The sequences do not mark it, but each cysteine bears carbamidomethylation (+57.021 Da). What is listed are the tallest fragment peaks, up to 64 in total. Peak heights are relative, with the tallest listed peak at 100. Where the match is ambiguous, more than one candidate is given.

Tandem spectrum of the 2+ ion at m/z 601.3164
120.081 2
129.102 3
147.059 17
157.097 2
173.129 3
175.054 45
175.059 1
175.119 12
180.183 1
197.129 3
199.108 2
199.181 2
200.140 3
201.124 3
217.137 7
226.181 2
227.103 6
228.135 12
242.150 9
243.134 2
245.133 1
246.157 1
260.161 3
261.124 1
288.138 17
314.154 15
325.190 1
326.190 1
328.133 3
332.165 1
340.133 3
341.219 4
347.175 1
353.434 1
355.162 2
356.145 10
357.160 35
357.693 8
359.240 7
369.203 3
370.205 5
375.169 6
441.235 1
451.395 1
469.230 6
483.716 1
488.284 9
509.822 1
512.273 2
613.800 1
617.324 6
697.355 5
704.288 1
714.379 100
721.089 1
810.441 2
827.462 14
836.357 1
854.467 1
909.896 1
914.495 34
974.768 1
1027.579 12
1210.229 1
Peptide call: [+43.0058]-MLSLPEELAR 99%
PTMs: carbamylation on the N-terminus
Elemental formula: C51H88N14O17S
Calculated monoisotopic mass: 1200.6173 Da
Precursor mass error: +0.8 ppm
Matched intensity: 76%
Organism: Homo sapiens
Precursor neutral mass: 1200.618 Da
Order not shown by the fragments: none
Annotated peaks: 147.059: a1 | 173.129: internal LS-CO | 175.054: b1 | 175.119: y1 | 199.108: internal PE-CO | 201.124: internal LS | 227.103: internal PE | 243.134: internal EL | 246.157: y2 | 288.138: b2 | 347.175: a3 | 356.145: internal PEE | 357.160: b3-H2O | 357.693: y6++ | 359.240: y3 | 375.169: b3 | 469.230: internal LPEE | 488.284: y4 | 617.324: y5 | 697.355: y6-NH3 | 714.379: y6 | 810.441: y7-NH3 | 827.462: y7 | 914.495: y8 | 1027.579: y9

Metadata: The biological source of the sample is Homo sapiens. Conditions of this sample: clinical group: histologically normal; time: adult; material: monocytes; extract: basic reversed-phase peptide fractionation; method: basic reversed-phase fractionation, LTQ Orbitrap Elite; fraction: 27. The digestion used trypsin. The technique used to fragment the peptides was HCD.